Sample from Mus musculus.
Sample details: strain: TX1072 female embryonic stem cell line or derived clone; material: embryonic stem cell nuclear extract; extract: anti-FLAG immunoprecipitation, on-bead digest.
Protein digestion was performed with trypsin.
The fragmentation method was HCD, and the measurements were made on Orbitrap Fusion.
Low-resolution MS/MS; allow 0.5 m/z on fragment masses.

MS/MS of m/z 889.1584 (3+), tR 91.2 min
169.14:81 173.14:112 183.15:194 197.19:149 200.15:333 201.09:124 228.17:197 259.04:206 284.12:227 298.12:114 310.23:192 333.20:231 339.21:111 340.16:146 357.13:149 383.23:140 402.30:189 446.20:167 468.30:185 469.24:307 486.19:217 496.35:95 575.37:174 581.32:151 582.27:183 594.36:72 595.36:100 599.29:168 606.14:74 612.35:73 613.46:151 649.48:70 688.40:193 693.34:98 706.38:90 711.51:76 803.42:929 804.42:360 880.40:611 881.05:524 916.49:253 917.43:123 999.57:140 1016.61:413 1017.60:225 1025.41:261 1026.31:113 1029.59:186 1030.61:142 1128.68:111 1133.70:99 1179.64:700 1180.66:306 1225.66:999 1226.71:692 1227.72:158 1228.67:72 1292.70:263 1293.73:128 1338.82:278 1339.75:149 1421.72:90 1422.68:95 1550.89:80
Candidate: ISTVSEPTVVNTVLPVLLPGSYSHR
Probability: 99%
Other possibilities: n/a
Modifications: none | Mass error: +1.8 ppm | Bond coverage: 10 of 24 | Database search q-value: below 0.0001 | Protein: Centrosome-associated protein ALMS1 (Alms1, Q8K4E0) | Measured neutral mass: 2664.453 Da | Residues whose order the peaks leave open: I1-E6, P7-V13, S21-Y22, S23-R25
What each peak is:
| m/z | ion |
|---|---|
| 200.15 | y3^2 +SHR |
| 649.48 | y5 +SY |
| 706.38 | y6 +G |
| 803.42 | y7 +P |
| 402.30 | y7^2 |
| 916.49 | y8 +L |
| 1029.59 | y9 +L |
| 1128.68 | y10 +V |
| 1225.66 | y11 +P |
| 613.46 | y11^2 |
| 1338.82 | y12 +L |
| 1025.41 | y19^2 |
| 688.40 | y6-H2O |
| 183.15 | b2-H2O |
| 284.12 | b3-H2O |
| 383.23 | b4-H2O |
| 599.29 | b6-H2O |
| 606.14 | b12-H2O^2 |
| 173.14 | a2 |
| 804.42 | y7 iso1 |
| 917.43 | y8 iso1 |
| 1030.61 | y9 iso1 |
| 1226.71 | y11 iso1 |
| 1339.75 | y12 iso1 |